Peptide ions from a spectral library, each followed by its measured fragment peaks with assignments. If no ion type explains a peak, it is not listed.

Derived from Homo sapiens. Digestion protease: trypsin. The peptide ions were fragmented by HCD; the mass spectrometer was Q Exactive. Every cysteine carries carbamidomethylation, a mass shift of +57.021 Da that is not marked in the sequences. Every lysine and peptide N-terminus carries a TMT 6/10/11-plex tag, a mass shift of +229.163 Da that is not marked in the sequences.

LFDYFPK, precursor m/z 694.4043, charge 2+
• 120.08 (884) [Imm-F]
• 230.17 (999) [intact tag]
• 315.26 (210) [a1]
• 343.25 (358) [b1]
• 376.28 (227) [y1]
• 473.33 (566) [y2]
• 490.32 (90) [b2]
• 605.35 (398) [b3]
• 768.41 (155) [b4]
• 783.46 (108) [y4]
• 915.48 (112) [b5]
Confidence: firm

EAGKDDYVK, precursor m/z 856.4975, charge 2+
• 230.17 (999) [intact tag]
• 331.22 (70) [a1]
• 359.22 (142) [b1]
• 376.28 (631) [y1]
• 430.25 (71) [b2]
• 475.35 (132) [y2]
• 480.29 (71) [b5++]
• 537.80 (193) [b6++]
• 638.41 (637) [y3]
• 677.40 (218) [y8++]
• 753.44 (327) [y4]
• 847.49 (204) [precursor-H2O++]
• 868.46 (125) [y5]
• 959.56 (399) [b5]
• 1074.59 (629) [b6]
• 1237.65 (144) [b7]
• 1308.72 (69) [a8]
• 1336.70 (184) [b8]
Confidence: firm

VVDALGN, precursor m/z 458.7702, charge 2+
• 116.03 (13) [y1-NH3]
• 133.06 (347) [y1]
• 171.11 (13) [int LG]
• 173.06 (371) [y2-NH3]
• 190.08 (124) [y2]
• 230.17 (233) [intact tag]
• 301.24 (113) [a1]
• 329.24 (187) [b1]
• 428.31 (83) [b2]
• 543.34 (999) [b3]
• 586.38 (78) [a4]
• 614.37 (400) [b4]
• 699.46 (41) [a5]
• 727.46 (45) [b5]
Confidence: firm